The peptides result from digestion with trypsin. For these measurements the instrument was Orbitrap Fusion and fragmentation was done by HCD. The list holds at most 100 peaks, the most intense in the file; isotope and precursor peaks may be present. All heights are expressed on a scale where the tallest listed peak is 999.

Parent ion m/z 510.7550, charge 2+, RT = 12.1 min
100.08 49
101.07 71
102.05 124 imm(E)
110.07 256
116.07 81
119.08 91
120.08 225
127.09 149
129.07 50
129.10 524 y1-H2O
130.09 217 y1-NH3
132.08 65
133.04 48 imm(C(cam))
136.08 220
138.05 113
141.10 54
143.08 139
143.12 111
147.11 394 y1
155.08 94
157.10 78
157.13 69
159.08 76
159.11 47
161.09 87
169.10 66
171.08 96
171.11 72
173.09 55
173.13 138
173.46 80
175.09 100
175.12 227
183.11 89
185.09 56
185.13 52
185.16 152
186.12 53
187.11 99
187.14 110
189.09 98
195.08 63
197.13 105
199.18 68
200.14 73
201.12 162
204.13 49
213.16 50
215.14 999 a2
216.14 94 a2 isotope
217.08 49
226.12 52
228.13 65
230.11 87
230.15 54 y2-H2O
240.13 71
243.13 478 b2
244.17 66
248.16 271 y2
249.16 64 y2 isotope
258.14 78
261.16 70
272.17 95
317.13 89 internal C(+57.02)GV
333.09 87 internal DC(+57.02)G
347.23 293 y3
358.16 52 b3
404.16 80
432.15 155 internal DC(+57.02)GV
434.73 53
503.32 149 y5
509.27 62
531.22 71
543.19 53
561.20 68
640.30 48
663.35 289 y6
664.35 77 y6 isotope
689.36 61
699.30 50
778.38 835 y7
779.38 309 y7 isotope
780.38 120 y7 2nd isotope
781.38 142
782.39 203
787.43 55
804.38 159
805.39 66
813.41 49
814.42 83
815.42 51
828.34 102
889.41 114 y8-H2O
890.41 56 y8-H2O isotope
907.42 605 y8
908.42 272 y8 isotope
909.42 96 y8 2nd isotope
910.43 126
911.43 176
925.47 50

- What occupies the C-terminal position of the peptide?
  Lysine, i.e. K.

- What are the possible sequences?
  IEDC(+57.02)GVVTK
Certainty: 99%

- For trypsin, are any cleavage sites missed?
  It has none.

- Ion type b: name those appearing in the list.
  b2 and b3.

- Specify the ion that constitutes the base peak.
  m/z: 215.14 | Ion: a2 | Description: the first 2 residues (IE), charge 1+, minus CO

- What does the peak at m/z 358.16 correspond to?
  The ion b3 gives the peak at m/z 358.16; it corresponds to the first 3 residues (IED), charge 1+.